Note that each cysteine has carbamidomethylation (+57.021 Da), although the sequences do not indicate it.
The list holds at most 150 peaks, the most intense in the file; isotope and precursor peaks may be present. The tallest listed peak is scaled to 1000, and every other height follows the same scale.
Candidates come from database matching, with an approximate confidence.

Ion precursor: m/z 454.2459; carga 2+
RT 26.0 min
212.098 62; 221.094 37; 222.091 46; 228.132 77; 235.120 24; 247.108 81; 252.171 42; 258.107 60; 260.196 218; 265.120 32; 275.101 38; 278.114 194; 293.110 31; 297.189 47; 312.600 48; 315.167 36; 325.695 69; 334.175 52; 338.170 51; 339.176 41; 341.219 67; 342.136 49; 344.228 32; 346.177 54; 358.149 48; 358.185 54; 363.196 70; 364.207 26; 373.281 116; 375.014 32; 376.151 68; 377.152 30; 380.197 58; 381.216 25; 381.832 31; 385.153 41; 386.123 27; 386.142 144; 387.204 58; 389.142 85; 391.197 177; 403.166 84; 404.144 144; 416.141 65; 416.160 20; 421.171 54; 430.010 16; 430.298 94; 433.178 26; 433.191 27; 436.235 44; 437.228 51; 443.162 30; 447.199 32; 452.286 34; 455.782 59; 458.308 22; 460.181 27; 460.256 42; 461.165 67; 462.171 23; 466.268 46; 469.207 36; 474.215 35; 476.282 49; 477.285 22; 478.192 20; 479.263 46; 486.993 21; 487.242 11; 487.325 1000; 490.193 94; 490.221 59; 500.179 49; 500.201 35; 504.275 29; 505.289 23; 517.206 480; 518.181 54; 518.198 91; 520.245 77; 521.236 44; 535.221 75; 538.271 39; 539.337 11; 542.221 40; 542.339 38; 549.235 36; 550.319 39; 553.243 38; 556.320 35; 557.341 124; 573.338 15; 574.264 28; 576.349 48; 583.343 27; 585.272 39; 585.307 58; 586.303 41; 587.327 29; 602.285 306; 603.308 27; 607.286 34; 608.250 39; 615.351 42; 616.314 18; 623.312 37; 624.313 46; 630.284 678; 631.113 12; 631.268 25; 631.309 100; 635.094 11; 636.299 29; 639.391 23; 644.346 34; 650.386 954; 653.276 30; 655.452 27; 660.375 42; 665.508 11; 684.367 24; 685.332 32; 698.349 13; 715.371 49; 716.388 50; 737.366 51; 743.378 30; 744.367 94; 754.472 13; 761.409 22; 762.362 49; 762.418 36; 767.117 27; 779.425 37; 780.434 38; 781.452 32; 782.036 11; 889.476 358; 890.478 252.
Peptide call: QEYGGLIK
Assignment confidence: 0.99
Molecular formula: C41H66N10O13; Calculated monoisotopic mass: 906.4811 Da; Precursor mass error: -4.2 ppm; Explained intensity: 49%; Protein match: Propionyl-CoA carboxylase beta chain (CCNA_02054, A0A0H3CB02); Location: 370-377; Species: Caulobacter vibrioides; Order not shown by the fragments: I7-K8
Fragment matches: 228.132 int GGL, 258.107 b2, 260.196 y2, 275.101 int EY-H2O, 278.114 int YGG, 293.110 int EY, 325.695 y6²⁺, 341.219 int GGLI, 373.281 y3, 381.216 y7-H2O²⁺, 391.197 int YGGL, 403.166 b3-H2O, 404.144 b3-NH3, 421.171 b3, 430.298 y4, 460.181 b4-H2O, 461.165 b4-NH3, 462.171 b4-NH3 M+1, 478.192 b4, 487.325 y5, 517.206 b5-H2O, 518.181 b5-NH3, 535.221 b5, 630.284 b6-H2O, 631.268 b6-NH3, 650.386 y6, 743.378 b7-H2O, 744.367 b7-NH3, 761.409 y7-H2O, 779.425 y7

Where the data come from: The specimen is from Caulobacter vibrioides NA1000. The sample: strain: NA1000; material: whole cells. Digest: trypsin. Which instrument? timsTOF Pro.